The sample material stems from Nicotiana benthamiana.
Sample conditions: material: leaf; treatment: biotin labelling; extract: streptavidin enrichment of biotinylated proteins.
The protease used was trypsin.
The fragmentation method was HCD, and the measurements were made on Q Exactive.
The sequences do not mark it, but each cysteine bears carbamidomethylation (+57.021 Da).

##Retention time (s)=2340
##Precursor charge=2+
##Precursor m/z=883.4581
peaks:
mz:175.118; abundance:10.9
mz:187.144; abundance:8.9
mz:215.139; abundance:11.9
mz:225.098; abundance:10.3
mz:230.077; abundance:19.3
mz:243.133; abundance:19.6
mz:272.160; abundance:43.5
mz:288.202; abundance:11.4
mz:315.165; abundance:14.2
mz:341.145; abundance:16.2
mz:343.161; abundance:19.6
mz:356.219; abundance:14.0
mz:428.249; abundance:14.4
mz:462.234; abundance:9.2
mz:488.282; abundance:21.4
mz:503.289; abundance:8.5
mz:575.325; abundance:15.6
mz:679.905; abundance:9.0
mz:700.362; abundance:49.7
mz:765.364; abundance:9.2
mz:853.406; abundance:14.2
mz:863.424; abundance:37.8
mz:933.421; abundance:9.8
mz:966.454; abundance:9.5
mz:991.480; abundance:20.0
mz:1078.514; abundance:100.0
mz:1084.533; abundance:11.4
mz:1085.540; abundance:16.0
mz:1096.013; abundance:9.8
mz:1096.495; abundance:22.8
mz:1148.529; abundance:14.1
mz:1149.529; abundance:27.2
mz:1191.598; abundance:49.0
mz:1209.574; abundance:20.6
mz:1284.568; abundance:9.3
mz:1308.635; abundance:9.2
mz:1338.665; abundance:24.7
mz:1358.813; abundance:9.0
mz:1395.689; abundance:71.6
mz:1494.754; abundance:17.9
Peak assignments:
y1 +R	175.12
y2 +L	288.20
y4 +AE	488.28
y6 +PD	700.36
y7 +Y	863.42
y8 +Q	991.48
y9 +S	1078.51
y10 +I	1191.60
y11 +F	1338.67
y12 +G	1395.69
y13 +V	1494.75
b3 +SAI	272.16
b5 +VG	428.25
internal EL-CO	215.14
internal EL	243.13
Peptide: SAIVGFISQYPDAELR
Estimated confidence: 99%
PTMs: none | Elemental formula: C80H124N20O25 | Calculated monoisotopic mass: 1764.9046 Da | Backbone bonds with an ion: 11 of 15 | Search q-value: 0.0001 | Order taken from the database: S1-I3, P11-D12, A13-E14